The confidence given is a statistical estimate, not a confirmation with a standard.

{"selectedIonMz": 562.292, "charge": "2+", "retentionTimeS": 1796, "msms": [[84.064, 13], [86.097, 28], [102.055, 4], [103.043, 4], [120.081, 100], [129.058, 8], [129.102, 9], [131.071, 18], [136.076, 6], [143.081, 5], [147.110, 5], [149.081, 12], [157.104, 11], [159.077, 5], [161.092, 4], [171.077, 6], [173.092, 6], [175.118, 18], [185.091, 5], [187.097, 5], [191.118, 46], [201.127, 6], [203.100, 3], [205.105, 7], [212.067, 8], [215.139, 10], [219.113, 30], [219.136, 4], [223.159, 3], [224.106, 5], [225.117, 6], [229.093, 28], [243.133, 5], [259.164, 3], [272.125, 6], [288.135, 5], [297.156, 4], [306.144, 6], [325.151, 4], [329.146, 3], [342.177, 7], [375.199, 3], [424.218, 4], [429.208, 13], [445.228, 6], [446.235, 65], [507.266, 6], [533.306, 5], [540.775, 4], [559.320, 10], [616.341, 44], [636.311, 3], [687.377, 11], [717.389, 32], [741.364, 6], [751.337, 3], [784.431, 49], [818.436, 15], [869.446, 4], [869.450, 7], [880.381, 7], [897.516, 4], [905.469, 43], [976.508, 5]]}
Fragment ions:
- 175.118: y1 +R
- 446.235: y4 +PSS
- 559.320: y5 +L
- 616.341: y6 +G
- 717.389: y7 +T
- 818.436: y8 +T
- 905.469: y9 +S
- 976.508: y10 +A
- 219.113: b2 +FA
- 306.144: b3 +S
- 429.208: y4-NH3
- 288.135: b3-H2O
- 191.118: a2
- 159.077: int AS
- 185.091: int PS
- 272.125: int PSS
- 86.097: immonium L/I
- 120.081: immonium F
Candidate sequences: {"FASTTGLPSSR": 0.99}
Elemental formula: C48H78N14O17
Calculated monoisotopic mass: 1122.5669 Da
Explained intensity: 58%
Backbone bonds with an ion: 8 of 10

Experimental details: Experimental condition: organism: Physcomitrella patens. Protein digestion was performed with trypsin. Instrument | Q Exactive.